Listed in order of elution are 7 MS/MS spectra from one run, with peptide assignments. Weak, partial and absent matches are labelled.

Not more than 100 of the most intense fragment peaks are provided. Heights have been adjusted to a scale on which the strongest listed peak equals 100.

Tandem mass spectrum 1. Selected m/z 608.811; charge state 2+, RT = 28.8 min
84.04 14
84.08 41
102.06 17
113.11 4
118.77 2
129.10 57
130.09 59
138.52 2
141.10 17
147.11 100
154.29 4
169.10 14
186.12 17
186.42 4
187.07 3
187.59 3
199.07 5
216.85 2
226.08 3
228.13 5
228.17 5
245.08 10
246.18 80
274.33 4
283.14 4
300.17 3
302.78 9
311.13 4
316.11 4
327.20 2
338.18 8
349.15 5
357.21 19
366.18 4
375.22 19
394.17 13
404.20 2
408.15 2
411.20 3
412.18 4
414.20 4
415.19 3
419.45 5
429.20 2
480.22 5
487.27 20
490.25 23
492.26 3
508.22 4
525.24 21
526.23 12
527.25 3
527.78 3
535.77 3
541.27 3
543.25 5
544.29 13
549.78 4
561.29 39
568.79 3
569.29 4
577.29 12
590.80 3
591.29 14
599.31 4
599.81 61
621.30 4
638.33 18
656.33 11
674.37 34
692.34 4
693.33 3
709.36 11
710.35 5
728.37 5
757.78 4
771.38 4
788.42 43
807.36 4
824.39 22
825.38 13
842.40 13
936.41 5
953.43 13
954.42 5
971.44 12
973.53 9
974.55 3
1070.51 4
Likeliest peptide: no reliable match

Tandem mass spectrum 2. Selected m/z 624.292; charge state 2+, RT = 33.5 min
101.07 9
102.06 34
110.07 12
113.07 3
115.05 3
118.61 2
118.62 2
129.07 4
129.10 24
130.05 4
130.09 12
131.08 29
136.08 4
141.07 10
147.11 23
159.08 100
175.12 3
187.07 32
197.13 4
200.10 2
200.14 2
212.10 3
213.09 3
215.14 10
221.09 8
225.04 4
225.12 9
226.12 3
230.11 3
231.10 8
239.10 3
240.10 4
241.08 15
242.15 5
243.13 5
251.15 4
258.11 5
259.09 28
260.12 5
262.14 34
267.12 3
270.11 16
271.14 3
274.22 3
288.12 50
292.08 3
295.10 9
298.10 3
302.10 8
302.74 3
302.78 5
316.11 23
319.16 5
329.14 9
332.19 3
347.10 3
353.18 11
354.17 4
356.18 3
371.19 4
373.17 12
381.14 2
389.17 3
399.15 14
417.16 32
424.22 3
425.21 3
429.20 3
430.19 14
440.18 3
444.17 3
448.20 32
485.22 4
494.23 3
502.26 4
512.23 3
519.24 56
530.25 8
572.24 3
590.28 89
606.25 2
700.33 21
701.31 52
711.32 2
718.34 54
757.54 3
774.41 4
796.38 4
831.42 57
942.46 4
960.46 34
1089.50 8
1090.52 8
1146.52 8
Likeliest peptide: TGEELQAAE(cam)DK
How sure: moderate
Fragment annotation:
101.07: imm(Q)
102.06: imm(E)
129.10: y(1)-H2O
130.09: y(1)-NH3
131.08: a(2)
141.07: b(2)-H2O
147.11: y(1)
159.08: b(2)
187.07: int GE
200.10: int QA
215.14: int EL-CO
225.12: int EL-H2O
230.11: int AE(cam)-CO
231.10: int EE-CO
240.10: int AE(cam)-H2O
241.08: int EE-H2O
242.15: int LQ
243.13: int EL
258.11: int AE(cam)
259.09: int EE
260.12: a(3)
262.14: y(2)
270.11: b(3)-H2O
271.14: int QAA
288.12: b(3)
298.10: int GEE-H2O
302.10: int E(cam)D
316.11: int GEE
329.14: int AAE(cam)
353.18: int ELQ-H2O
371.19: int ELQ
389.17: a(4)
399.15: b(4)-H2O
417.16: b(4)
429.20: int GEEL
430.19: y(3)-H2O
444.17: int AAE(cam)D
448.20: y(3)
512.23: b(5)-H2O
519.24: y(4)
530.25: b(5)
590.28: y(5)
700.33: y(6)-H2O
701.31: y(6)-NH3
718.34: y(6)
831.42: y(7)
942.46: y(8)-H2O
960.46: y(8)
1089.50: y(9)
1146.52: y(10)

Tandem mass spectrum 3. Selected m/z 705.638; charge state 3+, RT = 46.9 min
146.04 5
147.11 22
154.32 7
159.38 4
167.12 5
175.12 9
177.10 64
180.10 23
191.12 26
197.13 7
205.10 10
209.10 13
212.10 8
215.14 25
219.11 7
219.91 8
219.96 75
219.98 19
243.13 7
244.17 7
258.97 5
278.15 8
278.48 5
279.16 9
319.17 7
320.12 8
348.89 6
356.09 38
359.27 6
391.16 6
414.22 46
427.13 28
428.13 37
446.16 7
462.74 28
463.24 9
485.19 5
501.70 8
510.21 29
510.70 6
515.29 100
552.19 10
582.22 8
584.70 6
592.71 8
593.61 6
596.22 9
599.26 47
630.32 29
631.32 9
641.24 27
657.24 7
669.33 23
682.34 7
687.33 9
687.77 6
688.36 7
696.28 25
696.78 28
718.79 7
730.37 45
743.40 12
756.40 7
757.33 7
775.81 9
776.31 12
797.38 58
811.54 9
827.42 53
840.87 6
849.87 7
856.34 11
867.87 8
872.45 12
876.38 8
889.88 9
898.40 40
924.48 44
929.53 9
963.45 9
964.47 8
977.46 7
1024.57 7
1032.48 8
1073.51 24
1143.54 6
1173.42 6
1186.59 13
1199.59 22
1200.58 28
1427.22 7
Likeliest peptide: GFDPGQDTYTAPPPSGENVK and a calcium ion in place of two protons (+37.947 Da), position not fixed by the fragments
How sure: low
Fragment annotation:
147.11: y(1)
177.10: a(2)
205.10: b(2)
320.12: b(3)
414.22: y(8)²⁺
462.74: y(9)²⁺
599.26: y(17)³⁺
630.32: y(12)²⁺
730.37: y(7)
757.33: y(14)²⁺
827.42: y(8)
840.87: y(16)-H2O²⁺
849.87: y(16)²⁺
889.88: y(17)-NH3²⁺
898.40: y(17)²⁺
924.48: y(9)
1173.42: b(11)-H2O

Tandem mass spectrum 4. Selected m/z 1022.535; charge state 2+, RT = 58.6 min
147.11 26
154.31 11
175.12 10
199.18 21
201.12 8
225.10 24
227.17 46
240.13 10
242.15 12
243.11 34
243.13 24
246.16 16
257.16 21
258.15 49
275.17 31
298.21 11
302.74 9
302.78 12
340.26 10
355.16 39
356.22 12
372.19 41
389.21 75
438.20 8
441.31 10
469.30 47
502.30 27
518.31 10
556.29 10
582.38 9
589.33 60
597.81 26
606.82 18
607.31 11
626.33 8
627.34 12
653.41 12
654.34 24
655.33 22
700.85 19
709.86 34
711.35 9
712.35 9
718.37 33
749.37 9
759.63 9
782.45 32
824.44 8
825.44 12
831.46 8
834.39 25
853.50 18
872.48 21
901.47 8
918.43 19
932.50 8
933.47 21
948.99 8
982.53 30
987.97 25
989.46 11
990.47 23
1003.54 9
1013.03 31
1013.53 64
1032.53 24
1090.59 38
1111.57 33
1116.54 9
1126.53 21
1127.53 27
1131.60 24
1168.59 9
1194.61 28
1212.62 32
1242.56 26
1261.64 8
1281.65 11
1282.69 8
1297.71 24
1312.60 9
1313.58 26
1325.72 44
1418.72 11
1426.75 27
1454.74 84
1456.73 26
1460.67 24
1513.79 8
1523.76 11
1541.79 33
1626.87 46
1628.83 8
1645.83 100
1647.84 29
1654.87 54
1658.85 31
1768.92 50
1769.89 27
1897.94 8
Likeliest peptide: LQARLAEAEETIESLNQK selected as M+1
How sure: very high
Fragment annotation:
147.11: y(1)
201.12: int SL
242.15: b(2)
243.11: int NQ
243.13: int IE
257.16: y(2)-H2O
258.15: y(2)-NH3
275.17: y(2)
372.19: y(3)-NH3
389.21: y(3)
502.30: y(4)
556.29: b(10)²⁺
582.38: b(5)
589.33: y(5)
597.81: b(11)-H2O²⁺
606.82: b(11)²⁺
653.41: b(6)
718.37: y(6)
782.45: b(7)
831.46: y(7)
853.50: b(8)
901.47: y(16)²⁺
932.50: y(8)
948.99: b(17)²⁺
982.53: b(9)
1013.03: parent-H2O²⁺
1013.53: parent-NH3²⁺
1111.57: b(10)
1194.61: b(11)-H2O
1212.62: b(11)
1261.64: y(11)
1297.71: a(12)
1325.72: b(12)
1426.75: a(13)
1454.74: b(13)
1513.79: a(14)
1523.76: b(14)-H2O
1541.79: b(14)
1626.87: a(15)
1654.87: b(15)
1768.92: b(16)

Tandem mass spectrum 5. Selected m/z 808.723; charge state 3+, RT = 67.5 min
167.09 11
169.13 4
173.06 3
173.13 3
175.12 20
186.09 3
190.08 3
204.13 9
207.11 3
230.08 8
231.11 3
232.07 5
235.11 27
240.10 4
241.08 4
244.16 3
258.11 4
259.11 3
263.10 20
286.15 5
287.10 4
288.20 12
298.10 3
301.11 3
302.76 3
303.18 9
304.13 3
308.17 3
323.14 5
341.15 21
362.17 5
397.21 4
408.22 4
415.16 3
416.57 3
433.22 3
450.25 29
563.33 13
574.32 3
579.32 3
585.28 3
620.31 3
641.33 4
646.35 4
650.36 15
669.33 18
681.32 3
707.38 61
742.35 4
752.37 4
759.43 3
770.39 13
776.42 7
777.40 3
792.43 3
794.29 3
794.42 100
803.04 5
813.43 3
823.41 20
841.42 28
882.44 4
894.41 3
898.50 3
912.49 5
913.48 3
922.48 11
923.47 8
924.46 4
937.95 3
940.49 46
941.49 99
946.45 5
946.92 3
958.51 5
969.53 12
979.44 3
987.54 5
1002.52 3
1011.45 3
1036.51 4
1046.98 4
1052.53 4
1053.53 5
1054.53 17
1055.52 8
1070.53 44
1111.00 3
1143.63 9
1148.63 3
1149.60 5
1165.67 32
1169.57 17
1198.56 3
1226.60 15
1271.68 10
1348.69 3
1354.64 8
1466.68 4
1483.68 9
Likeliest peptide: DFVLH(cam)TAVNDGQEFSGSIFQR
How sure: moderate
Fragment annotation:
173.06: int DG
175.12: y(1)
186.09: int GQ
230.08: int ND
235.11: a(2)
240.10: int QE-H2O
258.11: int QE
263.10: b(2)
286.15: y(2)-NH3
287.10: int NDG
301.11: int DGQ
303.18: y(2)
308.17: int LH(cam)
362.17: b(3)
415.16: int NDGQ
433.22: y(3)-NH3
450.25: y(3)
563.33: y(4)
585.28: b(10)²⁺
650.36: y(5)
669.33: b(5)
707.38: y(6)
742.35: b(13)²⁺
752.37: b(6)-H2O
770.39: b(6)
776.42: y(7)-H2O
777.40: y(7)-NH3
794.42: y(7)
803.04: parent-NH3³⁺
813.43: a(7)
823.41: b(7)-H2O
841.42: b(7)
912.49: a(8)
922.48: b(8)-H2O
923.47: y(8)-H2O
924.46: y(8)-NH3
940.49: b(8)
941.49: y(8)
979.44: b(18)-NH3²⁺
1036.51: b(9)-H2O
1052.53: y(9)-H2O
1053.53: y(9)-H2O 13C
1054.53: b(9)
1070.53: y(9)
1169.57: b(10)
1226.60: b(11)
1354.64: b(12)
1483.68: b(13)

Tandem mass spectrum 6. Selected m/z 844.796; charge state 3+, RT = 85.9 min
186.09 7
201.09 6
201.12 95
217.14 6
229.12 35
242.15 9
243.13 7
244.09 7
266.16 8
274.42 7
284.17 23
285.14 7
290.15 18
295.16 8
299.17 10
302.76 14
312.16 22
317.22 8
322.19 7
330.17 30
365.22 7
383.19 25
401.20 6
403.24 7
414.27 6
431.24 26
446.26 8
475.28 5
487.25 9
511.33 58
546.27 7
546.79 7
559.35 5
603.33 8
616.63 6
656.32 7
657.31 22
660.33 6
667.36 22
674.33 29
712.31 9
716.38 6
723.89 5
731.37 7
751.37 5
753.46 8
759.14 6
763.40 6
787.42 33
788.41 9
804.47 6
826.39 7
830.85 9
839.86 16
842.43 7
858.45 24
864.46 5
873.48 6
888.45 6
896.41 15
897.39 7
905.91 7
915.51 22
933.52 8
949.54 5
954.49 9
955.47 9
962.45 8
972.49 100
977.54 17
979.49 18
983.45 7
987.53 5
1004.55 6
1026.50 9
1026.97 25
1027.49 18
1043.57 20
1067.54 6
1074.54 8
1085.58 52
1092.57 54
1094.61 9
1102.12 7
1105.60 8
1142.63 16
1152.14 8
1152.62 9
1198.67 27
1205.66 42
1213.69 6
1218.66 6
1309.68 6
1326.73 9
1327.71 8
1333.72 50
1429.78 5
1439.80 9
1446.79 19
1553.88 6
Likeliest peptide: DLTAEQLAHLLQLINAIQDFHK selected as M+1
How sure: very high
Fragment annotation:
186.09: int NA
201.09: int AE
201.12: a(2)
229.12: b(2)
242.15: int QL
244.09: int QD
284.17: y(2)
285.14: int FH
299.17: int INA
312.16: b(3)-H2O
322.19: int LAH
330.17: b(3)
383.19: b(4)-H2O
401.20: b(4)
431.24: y(3)
546.27: y(4)
546.79: b(10)²⁺
603.33: b(11)²⁺
656.32: y(5)-H2O
657.31: y(5)-NH3
667.36: b(12)²⁺
674.33: y(5)
723.89: b(13)²⁺
787.42: y(6)
842.43: b(8)
858.45: y(7)
864.46: b(16)-NH3²⁺
954.49: y(8)-H2O
955.47: y(8)-NH3
962.45: b(9)-NH3
972.49: y(8)
979.49: b(9)
1074.54: b(10)-H2O
1085.58: y(9)
1092.57: b(10)
1152.14: y(20)²⁺
1198.67: y(10)
1205.66: b(11)
1309.68: y(11)-NH3
1326.73: y(11)
1333.72: b(12)
1429.78: b(13)-NH3
1439.80: y(12)
1446.79: b(13)

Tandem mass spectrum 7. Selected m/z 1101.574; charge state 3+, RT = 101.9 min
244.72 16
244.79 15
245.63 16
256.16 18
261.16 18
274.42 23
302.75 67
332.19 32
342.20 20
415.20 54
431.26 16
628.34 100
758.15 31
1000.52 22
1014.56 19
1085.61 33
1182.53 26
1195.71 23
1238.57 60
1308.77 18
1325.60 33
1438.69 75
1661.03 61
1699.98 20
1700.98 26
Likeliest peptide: LSEQYQQEIIAISN(deam)GTAEQLAELVELVANK
How sure: low
Fragment annotation:
261.16: y(2)
332.19: y(3)
431.26: y(4)
1000.52: y(19)²⁺
1014.56: y(9)
1085.61: y(10)
1308.77: y(12)-H2O

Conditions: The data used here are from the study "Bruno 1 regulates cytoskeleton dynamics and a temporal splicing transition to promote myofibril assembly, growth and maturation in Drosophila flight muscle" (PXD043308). The sample analysed here came from Drosophila melanogaster. Recorded for this sample: material: flight muscle. Digestion protease: trypsin. The instrument in this experiment was Q Exactive HF; ions were fragmented by HCD.